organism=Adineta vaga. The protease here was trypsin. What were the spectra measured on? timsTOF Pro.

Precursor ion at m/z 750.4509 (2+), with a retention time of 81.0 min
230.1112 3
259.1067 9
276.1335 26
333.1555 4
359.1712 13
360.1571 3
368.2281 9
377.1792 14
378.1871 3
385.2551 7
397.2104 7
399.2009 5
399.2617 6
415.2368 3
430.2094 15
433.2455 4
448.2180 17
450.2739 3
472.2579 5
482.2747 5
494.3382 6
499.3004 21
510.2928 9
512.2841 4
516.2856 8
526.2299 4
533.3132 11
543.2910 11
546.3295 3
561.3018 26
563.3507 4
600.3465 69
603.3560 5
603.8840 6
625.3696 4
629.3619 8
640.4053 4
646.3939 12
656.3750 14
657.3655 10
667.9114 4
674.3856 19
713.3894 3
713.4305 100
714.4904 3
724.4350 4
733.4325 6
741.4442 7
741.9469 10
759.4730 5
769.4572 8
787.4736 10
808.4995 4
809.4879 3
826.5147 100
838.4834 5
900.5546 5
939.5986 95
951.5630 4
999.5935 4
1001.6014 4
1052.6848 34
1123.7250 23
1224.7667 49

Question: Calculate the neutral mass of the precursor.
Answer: 1498.887 Da, found by subtracting 1.00728 from the m/z and multiplying the difference by 2.

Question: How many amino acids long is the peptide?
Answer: Number of residues: 13.

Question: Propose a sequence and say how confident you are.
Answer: FQTALLLITNPIR (0.99)

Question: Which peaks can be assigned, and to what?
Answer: 230.1112: internal-QT, 259.1067: b(2)-NH3, 276.1335: b(2), 359.1712: b(3)-H2O, 360.1571: b(3)-NH3, 368.2281: y(3)-NH3, 377.1792: b(3), 385.2551: y(3), 399.2617: internal-TALL, 430.2094: b(4)-H2O, 448.2180: b(4), 482.2747: y(4)-NH3, 499.3004: y(4), 543.2910: b(5)-H2O, 561.3018: b(5), 600.3465: y(5), 603.8840: y(11)-H2O^2+, 646.3939: a(6), 656.3750: b(6)-H2O, 657.3655: b(6)-NH3, 667.9114: y(12)-H2O^2+, 674.3856: b(6), 713.4305: y(6), 741.4442: prec-H2O^2+, 741.9469: prec-H2O^2+ iso1, 759.4730: a(7), 769.4572: b(7)-H2O, 787.4736: b(7), 808.4995: y(7)-H2O, 809.4879: y(7)-NH3, 826.5147: y(7), 900.5546: b(8), 939.5986: y(8), 1001.6014: b(9), 1052.6848: y(9), 1123.7250: y(10), 1224.7667: y(11)